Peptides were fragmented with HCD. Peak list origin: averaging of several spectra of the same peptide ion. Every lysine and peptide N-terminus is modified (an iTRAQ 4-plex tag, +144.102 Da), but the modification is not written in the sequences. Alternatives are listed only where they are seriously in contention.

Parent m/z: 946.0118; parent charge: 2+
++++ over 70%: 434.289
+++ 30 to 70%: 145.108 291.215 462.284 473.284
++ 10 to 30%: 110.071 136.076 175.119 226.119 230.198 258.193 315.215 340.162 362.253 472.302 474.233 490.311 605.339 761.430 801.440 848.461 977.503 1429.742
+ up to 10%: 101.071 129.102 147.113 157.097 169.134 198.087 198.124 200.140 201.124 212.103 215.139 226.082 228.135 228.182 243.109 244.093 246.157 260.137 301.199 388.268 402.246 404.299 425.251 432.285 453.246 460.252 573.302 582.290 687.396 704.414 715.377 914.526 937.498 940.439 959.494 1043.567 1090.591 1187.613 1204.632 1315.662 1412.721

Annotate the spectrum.
Imm-Q at 101.071 | internal-GV-28 at 129.102 | intact tag at 145.108 | internal-GV at 157.097 | internal-PQ-28 at 198.124 | internal-NI-28 at 200.140 | internal-PQ at 226.119 | internal-NI at 228.135 | a1 at 230.198 | internal-QN at 243.109 | internal-DQ at 244.093 | b1 at 258.193 | y1 at 291.215 | b2 at 315.215 | internal-PQN at 340.162 | y2 at 362.253 | a3 at 434.289 | internal-PQNI at 453.246 | b3 at 462.284 | y3-18 at 472.302 | y3-17 at 473.284 | y3 at 490.311 | internal-PQNIE at 582.290 | y4 at 605.339 | b5 at 687.396 | y5 at 704.414 | y12^2 at 715.377 | y6 at 761.430 | b6 at 801.440 | y7 at 848.461 | b7 at 914.526 | p-17^2 at 937.498 | y8-18 at 959.494 | y8 at 977.503 | b8 at 1043.567 | y9 at 1090.591 | b10 at 1187.613 | y10 at 1204.632 | y11-17 at 1315.662 | y12-17 at 1412.721 | y12 at 1429.742

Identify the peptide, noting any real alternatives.
LGFPQNIESGVDQAK, 99%

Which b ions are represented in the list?
b1, b2, b3, b5, b6, b7, b8 and b10.

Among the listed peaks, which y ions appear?
y1, y2, y3, y4, y5, y6, y7, y8, y9, y10 and y12.

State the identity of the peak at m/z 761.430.
The signal at m/z 761.430 corresponds to y6, namely the last 6 residues (GVDQAK), charge 1+.